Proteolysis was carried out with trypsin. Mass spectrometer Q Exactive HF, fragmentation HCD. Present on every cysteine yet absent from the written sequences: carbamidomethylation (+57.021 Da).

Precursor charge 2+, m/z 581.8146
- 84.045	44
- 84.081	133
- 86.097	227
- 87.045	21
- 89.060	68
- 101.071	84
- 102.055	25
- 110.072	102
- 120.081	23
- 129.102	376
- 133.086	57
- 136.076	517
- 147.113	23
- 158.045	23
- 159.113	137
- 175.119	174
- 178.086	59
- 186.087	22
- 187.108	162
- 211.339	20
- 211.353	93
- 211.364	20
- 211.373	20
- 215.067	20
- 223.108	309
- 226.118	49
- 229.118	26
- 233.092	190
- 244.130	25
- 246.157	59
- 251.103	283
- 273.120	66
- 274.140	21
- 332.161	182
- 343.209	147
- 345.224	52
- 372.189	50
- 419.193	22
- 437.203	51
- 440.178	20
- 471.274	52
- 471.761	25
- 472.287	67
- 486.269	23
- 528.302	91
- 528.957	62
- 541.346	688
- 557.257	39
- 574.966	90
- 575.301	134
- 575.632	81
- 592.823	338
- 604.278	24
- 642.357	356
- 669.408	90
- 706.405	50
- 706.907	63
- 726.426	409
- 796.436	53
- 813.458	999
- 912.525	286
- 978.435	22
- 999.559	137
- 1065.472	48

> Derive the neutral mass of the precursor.
1161.615 Da [(m/z − 1.00728) × 2].

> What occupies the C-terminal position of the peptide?
Arginine, R.

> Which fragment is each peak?
84.045 -> Q-NH3 immonium | 101.071 -> Q immonium | 136.076 -> Y immonium | 159.113 -> SV-CO internal | 175.119 -> y1 | 186.087 -> GQ internal | 187.108 -> SV internal | 223.108 -> a2 | 226.118 -> QP internal | 233.092 -> b2-H2O | 244.130 -> VSG internal | 246.157 -> y2 | 251.103 -> b2 | 273.120 -> SGQ internal | 274.140 -> SVS internal | 332.161 -> b3-H2O | 345.224 -> y3 | 372.189 -> VSGQ internal | 419.193 -> b4-H2O | 437.203 -> b4 | 541.346 -> y5 | 604.278 -> b6-H2O | 669.408 -> y6 | 726.426 -> y7 | 796.436 -> y8-NH3 | 813.458 -> y8 | 912.525 -> y9 | 999.559 -> y10

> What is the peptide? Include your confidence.
YSVSGQPVVAR, 0.99

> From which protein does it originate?
Pilus assembly protein PilL (E6A55_34010, A0AAF1D5N0), residues 82 to 92; number of other genes with the same peptide: 1.

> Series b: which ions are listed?
b2 and b4.

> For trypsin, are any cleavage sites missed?
No missed cleavages.